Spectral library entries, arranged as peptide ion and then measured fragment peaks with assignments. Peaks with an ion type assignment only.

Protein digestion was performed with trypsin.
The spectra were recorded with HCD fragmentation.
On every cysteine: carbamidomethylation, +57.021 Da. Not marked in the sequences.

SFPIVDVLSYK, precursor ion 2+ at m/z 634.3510
* 147.113 : 87 <y1>
* 183.149 : 800 <int PI-CO>
* 187.107 : 22 <int VD-CO>
* 201.123 : 24 <int LS>
* 207.112 : 779 <a2>
* 211.144 : 404 <int PI>
* 215.102 : 37 <int VD>
* 235.107 : 101 <b2>
* 310.176 : 87 <y2>
* 310.212 : 77 <int PIV>
* 314.173 : 35 <int VDV>
* 328.187 : 55 <int IVD>
* 332.161 : 23 <b3>
* 397.206 : 233 <y3>
* 403.228 : 73 <y7-H2O²⁺>
* 415.221 : 23 <int DVLS>
* 425.238 : 171 <int PIVD>
* 427.254 : 21 <int IVDV>
* 510.291 : 137 <y4>
* 517.300 : 390 <y9²⁺>
* 524.308 : 102 <int PIVDV>
* 609.359 : 169 <y5>
* 637.394 : 54 <int PIVDVL>
* 724.386 : 339 <y6>
* 823.455 : 999 <y7>
* 936.541 : 304 <y8>
* 1033.590 : 364 <y9>
Assignment confidence: 99%

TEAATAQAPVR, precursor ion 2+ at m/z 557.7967
* 158.092 : 75 <y1-NH3>
* 175.119 : 610 <y1>
* 200.102 : 30 <int AQ>
* 203.102 : 662 <a2>
* 231.096 : 743 <b2>
* 244.130 : 30 <int AAT>
* 284.123 : 55 <b3-H2O>
* 297.155 : 41 <int QAP>
* 302.134 : 454 <b3>
* 354.214 : 135 <y3-NH3>
* 371.239 : 165 <y3>
* 442.277 : 254 <y4>
* 570.335 : 344 <y5>
* 641.371 : 525 <y6>
* 742.421 : 701 <y7>
* 813.460 : 593 <y8>
* 884.493 : 999 <y9>
Assignment confidence: 99%

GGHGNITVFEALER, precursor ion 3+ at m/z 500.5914
* 157.133 : 108 <int AL-CO>
* 173.128 : 52 <int TV-CO>
* 175.119 : 428 <y1>
* 183.113 : 58 <int TV-H2O>
* 185.129 : 117 <int AL>
* 201.123 : 213 <int TV>
* 228.134 : 226 <int NI>
* 249.123 : 205 <int FE-CO>
* 277.118 : 175 <int FE>
* 287.136 : 98 <y2-NH3>
* 304.162 : 173 <y2>
* 309.129 : 60 <b4>
* 310.645 : 47 <b7-NH3²⁺>
* 319.157 : 44 <b7²⁺>
* 348.155 : 106 <int FEA>
* 417.248 : 204 <y3>
* 423.174 : 166 <b5>
* 488.282 : 973 <y4>
* 508.263 : 155 <a6>
* 536.256 : 281 <b6>
* 599.314 : 154 <y5-H2O>
* 617.325 : 799 <y5>
* 619.292 : 384 <b7-H2O>
* 637.307 : 160 <b7>
* 718.366 : 116 <b8-H2O>
* 719.354 : 48 <b8-NH3>
* 736.370 : 206 <b8>
* 764.392 : 999 <y6>
* 863.460 : 350 <y7>
Assignment confidence: 99%